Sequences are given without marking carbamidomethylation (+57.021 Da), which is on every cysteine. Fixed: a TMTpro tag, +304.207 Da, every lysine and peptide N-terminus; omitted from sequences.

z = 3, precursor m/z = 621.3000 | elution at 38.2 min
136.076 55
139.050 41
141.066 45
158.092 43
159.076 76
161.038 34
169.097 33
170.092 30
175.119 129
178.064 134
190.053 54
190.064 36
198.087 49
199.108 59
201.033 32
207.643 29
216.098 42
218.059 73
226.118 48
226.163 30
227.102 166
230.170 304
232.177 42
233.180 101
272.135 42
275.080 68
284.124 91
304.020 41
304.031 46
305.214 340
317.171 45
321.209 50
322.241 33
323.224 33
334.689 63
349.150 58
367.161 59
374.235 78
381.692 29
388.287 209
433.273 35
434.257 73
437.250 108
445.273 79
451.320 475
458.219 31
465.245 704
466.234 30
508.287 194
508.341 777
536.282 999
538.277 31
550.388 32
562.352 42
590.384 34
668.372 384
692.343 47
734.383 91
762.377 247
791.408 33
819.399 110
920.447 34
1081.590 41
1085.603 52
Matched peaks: internal GT-18 at 141.07, internal GT at 159.08, internal AP at 169.10, internal GC-28 at 190.06, internal GTG-18 at 198.09, internal PE-28 at 199.11, internal GTG at 216.10, internal GC at 218.06, y1^2 at 226.16, internal PE at 227.10, internal GGC at 275.08, internal PEG at 284.12, intact tag at 305.21, y3^2 at 334.69, a1 at 437.25, y1 at 451.32, b1 at 465.25, a2 at 508.29, y2 at 508.34, b2 at 536.28, y3 at 668.37, a4 at 734.38, b4 at 762.38, a5 at 791.41, b5 at 819.40, b6 at 920.45
Assignment: CAPEGTGGCCGK [firm, 99%]
PTMs: only the fixed ones; Error: +0.2 ppm; Matched intensity: 70%; Cleavages seen: 8 of 11; From protein: Arsenite methyltransferase (As3mt, Q8VHT6); Protein positions: 354-365; Order not shown by the fragments: P3-E4, G7-C9

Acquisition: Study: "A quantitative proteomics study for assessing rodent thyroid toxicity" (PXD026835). Source organism: Rattus norvegicus. The sample: strain: Wistar (RjHan:WI), male; material: liver; fraction: 2. Digested with trypsin. Acquisition: HCD on Q Exactive HF.